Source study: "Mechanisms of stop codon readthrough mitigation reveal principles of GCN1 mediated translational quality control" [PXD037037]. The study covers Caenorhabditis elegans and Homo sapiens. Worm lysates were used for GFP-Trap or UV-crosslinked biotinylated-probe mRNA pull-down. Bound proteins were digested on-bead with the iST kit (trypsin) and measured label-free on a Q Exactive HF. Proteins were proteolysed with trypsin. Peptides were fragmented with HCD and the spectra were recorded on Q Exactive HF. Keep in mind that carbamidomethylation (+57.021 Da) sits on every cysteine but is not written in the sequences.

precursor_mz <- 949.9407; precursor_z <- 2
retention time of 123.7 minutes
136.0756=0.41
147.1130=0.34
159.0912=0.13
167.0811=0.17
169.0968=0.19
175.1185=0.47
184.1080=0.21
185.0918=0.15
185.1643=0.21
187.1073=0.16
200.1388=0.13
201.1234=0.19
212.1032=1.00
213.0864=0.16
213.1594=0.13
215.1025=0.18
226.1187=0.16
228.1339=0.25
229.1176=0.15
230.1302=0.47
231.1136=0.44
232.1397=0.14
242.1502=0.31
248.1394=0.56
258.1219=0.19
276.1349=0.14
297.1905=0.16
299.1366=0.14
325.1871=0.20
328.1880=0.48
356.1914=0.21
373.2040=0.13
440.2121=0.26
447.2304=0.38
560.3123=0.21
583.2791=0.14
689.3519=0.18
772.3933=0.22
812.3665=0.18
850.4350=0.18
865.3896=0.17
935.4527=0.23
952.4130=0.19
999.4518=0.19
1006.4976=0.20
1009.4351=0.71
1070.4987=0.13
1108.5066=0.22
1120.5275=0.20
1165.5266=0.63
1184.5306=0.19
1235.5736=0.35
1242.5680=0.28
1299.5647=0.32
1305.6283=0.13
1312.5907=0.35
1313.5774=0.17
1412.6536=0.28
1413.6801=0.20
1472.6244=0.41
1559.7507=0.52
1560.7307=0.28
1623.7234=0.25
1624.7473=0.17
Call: none found
Precursor neutral mass: 1897.867 Da